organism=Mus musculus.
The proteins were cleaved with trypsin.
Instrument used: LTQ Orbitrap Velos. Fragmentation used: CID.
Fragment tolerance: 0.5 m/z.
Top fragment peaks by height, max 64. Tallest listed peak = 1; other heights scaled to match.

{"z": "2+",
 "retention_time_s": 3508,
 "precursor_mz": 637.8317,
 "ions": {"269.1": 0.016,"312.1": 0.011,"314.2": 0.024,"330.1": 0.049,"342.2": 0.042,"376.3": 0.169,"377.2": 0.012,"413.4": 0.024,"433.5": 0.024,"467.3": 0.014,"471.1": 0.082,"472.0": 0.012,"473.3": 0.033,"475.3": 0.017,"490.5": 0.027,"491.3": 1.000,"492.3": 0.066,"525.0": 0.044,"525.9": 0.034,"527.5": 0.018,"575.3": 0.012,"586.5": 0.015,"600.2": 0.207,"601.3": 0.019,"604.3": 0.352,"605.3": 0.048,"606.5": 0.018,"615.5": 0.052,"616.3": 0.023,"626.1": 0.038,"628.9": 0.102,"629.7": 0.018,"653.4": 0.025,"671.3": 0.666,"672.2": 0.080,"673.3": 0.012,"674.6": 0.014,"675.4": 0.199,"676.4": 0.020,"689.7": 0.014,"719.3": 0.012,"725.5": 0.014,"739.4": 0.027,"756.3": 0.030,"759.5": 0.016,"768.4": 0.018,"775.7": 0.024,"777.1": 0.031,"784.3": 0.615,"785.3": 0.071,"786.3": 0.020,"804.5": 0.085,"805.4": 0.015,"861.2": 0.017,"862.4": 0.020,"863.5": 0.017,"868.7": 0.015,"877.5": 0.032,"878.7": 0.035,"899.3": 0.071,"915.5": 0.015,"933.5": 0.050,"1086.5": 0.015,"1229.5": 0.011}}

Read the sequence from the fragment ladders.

The precursor ion at m/z 637.8317 carries charge 2+, so its neutral mass is 1273.649 Da.

Here is the y series, read from the C-terminus and starting from water plus a proton (19.018):
y1 376.3: +357.3 = K(+229.16)
y2 491.3: +115.0 = D
y3 604.3: +113.0 = L/I
y4 675.4: +71.1 = A
y5 804.5: +129.1 = E
y6 933.5: +129.0 = E
Step from the last y ion to MH+: 341.2 = a gap consistent with C(+125.05) + L/I

From the N-terminus, the b series, with one proton (1.007) as its origin:
b2 342.2: +341.2 = a gap consistent with C(+125.05) + L/I
b3 471.1: +128.9 = E
b4 600.2: +129.1 = E
b5 671.3: +71.1 = A
b6 784.3: +113.0 = L/I
b7 899.3: +115.0 = D
Subtracting water and the last b ion from MH+: 357.3 = K(+229.16)

Combined: <341.2>EEALDK[TMT6plex]. These steps give only the mass of each gap. L is written for L/I.

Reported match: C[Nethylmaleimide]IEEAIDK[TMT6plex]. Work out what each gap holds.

- C[Nethylmaleimide]I: calculated 341.141, observed 341.2
Its calculated mass is 1273.643 Da, and the precursor gives 1273.649.

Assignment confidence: 0.99
Fragment ions: 376.3 y1+, 491.3 y2+, 604.3 y3+, 675.4 y4+, 804.5 y5+, 933.5 y6+, 342.2 b2+, 471.1 b3+, 600.2 b4+, 671.3 b5+, 784.3 b6+, 899.3 b7+, 473.3 y2-H2O+, 653.4 b5-H2O+, 314.2 a2+, 756.3 a6+, 628.9 prec-H2O++, 377.2 y1+ M+1, 472.0 b3+ M+1, 492.3 y2+ M+1, 601.3 b4+ M+1, 605.3 y3+ M+1, 672.2 b5+ M+1, 676.4 y4+ M+1, 785.3 b6+ M+1, 805.4 y5+ M+1